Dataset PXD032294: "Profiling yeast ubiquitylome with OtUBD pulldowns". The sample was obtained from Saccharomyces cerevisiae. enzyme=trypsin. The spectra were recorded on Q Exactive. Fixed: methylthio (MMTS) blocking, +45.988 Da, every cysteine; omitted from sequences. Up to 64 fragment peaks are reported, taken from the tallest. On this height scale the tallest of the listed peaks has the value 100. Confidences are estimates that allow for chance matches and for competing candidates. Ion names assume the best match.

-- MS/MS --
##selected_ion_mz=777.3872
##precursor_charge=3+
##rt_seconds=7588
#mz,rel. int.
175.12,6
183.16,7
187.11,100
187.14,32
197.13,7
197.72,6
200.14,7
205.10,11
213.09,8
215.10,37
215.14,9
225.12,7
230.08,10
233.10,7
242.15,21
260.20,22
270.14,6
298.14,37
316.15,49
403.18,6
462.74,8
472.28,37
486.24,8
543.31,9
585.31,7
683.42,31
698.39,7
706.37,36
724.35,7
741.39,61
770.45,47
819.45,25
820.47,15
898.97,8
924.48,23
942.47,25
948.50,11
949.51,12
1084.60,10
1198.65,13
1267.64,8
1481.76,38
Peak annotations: 187.11 a2, 197.13 int PV, 205.10 int TM-28, 213.09 int DP, 215.10 b2, 233.10 int TM, 298.14 b3-18, 316.15 b3, 403.18 int SSLD, 683.42 y6, 741.39 y13(2+), 770.45 y7, 898.97 y16(2+), 942.47 y17(2+), 1084.60 y10, 1198.65 y11, 1481.76 y13
Candidate: DVTMSSLDPWNSNISPSPVRK [90%]
PTMs: none | Theoretical neutral mass: 2329.1372 Da | Precursor error: +1.1 ppm | Explained intensity: 59% | Bonds covered: 9 of 20 | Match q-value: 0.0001 | Protein's organism: Saccharomyces cerevisiae | Residues the ladder does not order: D1-V2, S6-D8, P9-W10, S12-I14, P16-K21
Likely co-fragmented peptide: IQDNLKPVDENLEIYAPDLK/3 at m/z 776.41, with 242.15 b2, 260.20 y2, 472.28 y4, 543.31 y5, 706.37 y6, 819.45 y7, 948.50 y8